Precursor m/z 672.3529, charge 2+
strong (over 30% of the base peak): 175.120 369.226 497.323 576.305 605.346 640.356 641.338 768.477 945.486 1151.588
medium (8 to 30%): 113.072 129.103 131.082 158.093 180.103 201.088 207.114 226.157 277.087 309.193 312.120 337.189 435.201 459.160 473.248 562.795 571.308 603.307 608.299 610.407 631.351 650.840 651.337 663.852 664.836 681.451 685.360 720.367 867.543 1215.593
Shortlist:
* EAEM[Oxidation]VSAIKPPR, high
Elemental formula: C57H98N16O19S
Monoisotopic mass: 1342.6915 Da
Precursor mass error: -0.2 ppm
Cleavages seen: 8 of 11
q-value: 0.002
Protein's organism: Homo sapiens
Neutral mass: 1342.691 Da
Cleavage: one end was not made by the enzyme
Residues whose order the peaks leave open: E1-A2, E3-M4
Peaks accounted for: y1-NH3 = 158.093, y1 = 175.120, b2 = 201.088, b3-H2O = 312.120, y3 = 369.226, b4-H2O = 459.160, y4 = 497.323, y5 = 610.407, precursor-CH4SO(2+) = 640.356, y6 = 681.451, y7 = 768.477, y8 = 867.543, b11-H2O = 1151.588

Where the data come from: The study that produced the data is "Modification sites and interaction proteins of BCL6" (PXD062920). Sample organism: Homo sapiens. BCL6 immunoprecipitation, gel band excision, in-gel trypsin digestion; LC-MS/MS on Orbitrap Fusion Lumos. Digest: trypsin. Acquisition: HCD on Orbitrap Fusion Lumos.